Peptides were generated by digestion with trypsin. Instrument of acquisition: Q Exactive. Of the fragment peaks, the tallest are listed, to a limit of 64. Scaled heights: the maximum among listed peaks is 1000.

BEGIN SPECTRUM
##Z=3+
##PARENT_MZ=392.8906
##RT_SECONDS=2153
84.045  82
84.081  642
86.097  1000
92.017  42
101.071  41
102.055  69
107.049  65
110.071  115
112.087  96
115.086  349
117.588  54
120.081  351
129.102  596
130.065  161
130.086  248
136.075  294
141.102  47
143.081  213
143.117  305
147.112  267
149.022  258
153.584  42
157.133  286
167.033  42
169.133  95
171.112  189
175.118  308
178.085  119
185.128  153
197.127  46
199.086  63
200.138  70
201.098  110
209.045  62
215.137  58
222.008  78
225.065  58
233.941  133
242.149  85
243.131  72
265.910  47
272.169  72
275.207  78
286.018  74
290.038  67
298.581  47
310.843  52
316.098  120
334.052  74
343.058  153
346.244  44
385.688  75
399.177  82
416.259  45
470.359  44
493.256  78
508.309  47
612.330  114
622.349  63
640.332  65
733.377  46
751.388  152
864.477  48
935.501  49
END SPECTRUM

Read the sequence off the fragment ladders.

A neutral mass of 1175.650 Da follows from the precursor at m/z 392.8906 with charge 3+.

We read the y series from the C-terminus, starting from water plus a proton (19.018):
y1 147.112: +128.094 = K
y2 275.207: +128.095 = K
y3 346.244: +71.037 = A
y5 622.349: +276.105 = possibly E + F
y6 751.388: +129.039 = E
y7 864.477: +113.089 = L/I
Intact peptide (MH+) less the final y ion: 312.18 = an open gap

Beginning at a proton (1.007), read the b ions from the N-terminus:
b2 143.081: +142.074 = a mass that would fit A + A
b3 242.149: +99.068 = V

The complement of y 864.477 lies 71.04 from b 242.149: A

Reading, N- to C-terminus: [gap 142.074]VALE[gap 276.105]AKK (unresolved stretches are given as masses). L stands for leucine or isoleucine, which have the same mass.

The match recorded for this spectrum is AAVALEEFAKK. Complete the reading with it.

Gap 142.074 -> AA (142.074)
Gap 276.105 -> EF (276.111)
Peptide mass: 1175.655 Da (calculated).

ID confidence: 99%
Annotated peaks:
147.112  y1 +K
275.207  y2 +K
346.244  y3 +A
622.349  y5 +EF
751.388  y6 +E
864.477  y7 +L
143.081  b2 +AA
242.149  b3 +V
129.102  y1-H2O
130.086  y1-NH3
733.377  y6-H2O
115.086  a2
84.045  immonium E-H2O
84.081  immonium K-NH3
86.097  immonium L/I
102.055  immonium E
120.081  immonium F